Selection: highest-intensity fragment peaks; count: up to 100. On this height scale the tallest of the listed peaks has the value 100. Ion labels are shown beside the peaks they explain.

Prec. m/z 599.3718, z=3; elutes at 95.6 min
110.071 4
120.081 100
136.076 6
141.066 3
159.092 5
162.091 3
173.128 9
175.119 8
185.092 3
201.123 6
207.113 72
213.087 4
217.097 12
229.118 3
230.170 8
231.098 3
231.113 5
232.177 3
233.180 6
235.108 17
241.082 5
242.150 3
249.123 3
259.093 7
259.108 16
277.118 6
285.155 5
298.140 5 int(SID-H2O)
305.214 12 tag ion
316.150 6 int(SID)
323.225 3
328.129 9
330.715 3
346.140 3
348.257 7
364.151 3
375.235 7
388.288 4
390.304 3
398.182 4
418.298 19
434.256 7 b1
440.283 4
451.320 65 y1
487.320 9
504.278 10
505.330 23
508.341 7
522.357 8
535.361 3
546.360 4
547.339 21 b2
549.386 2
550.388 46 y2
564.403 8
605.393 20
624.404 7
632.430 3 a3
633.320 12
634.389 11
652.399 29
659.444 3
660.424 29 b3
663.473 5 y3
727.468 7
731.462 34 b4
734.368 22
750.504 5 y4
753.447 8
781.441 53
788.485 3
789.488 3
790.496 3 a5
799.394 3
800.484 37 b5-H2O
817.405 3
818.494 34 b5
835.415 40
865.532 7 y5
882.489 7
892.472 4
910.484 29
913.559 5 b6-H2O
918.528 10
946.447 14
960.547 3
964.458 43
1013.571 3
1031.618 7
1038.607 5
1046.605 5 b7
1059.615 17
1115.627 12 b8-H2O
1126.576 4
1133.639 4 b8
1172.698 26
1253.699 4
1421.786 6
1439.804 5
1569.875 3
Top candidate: [TMTpro]-ELLASIDSLVK[TMTpro] 0.99
Mods: a TMTpro tag on the N-terminus and a TMTpro tag on K11 | Chemical formula: C69[13C]14H144N14[15N]4O24 | Calculated monoisotopic mass: 1795.0952 Da | Intensity explained: 28% | Order not fixed by the main ion series: none

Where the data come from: Organism of origin: Rattus norvegicus. Sample details: material: hippocampus; time: aged (70 weeks old at start); tmt mix: ethanol gavage and water gavage rats; fraction: 11. Protease: trypsin. Spectrometer: Q Exactive HF.